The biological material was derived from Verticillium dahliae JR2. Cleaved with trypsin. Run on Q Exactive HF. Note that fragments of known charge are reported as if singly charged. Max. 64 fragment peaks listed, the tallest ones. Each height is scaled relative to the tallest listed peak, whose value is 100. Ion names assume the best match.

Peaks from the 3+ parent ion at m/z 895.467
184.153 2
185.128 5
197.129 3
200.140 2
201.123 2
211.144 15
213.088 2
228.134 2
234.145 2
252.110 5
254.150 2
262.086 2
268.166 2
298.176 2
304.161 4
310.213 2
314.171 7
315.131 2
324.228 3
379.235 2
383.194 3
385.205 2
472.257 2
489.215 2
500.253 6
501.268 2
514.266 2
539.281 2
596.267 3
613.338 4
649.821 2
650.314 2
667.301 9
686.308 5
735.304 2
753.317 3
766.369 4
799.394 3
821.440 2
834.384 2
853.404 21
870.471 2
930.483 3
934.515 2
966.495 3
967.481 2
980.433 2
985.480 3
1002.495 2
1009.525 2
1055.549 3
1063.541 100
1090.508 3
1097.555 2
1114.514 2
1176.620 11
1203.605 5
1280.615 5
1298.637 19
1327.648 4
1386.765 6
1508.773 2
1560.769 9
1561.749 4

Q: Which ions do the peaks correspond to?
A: y2 304.161, y4 596.267, y5 667.301, y6 766.369, y7 853.404, y8 966.495, y9 1063.541, y10 1176.620, y12 1386.765, b2 185.128, b3 314.171, b4 500.253, b5 613.338, b7 870.471, b9 1055.549, b12 1298.637, b12++ 649.821, b14 1508.773, b8-NH3 967.481, b12-H2O 1280.615, a4 472.257, internal IS 201.123, internal PI 211.144, internal DP 213.088, internal PIS 298.176, internal ENA 315.131, internal PII 324.228, internal GDPI 383.194

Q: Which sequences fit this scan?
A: IAEWIKENAAGDPIIPISVAYEER - firm, 99%

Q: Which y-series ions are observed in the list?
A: y2, y4, y5, y6, y7, y8, y9, y10 and y12.

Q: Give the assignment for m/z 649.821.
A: It is b12++ at m/z 649.821: the first 12 residues (IAEWIKENAAGD), charge 2+.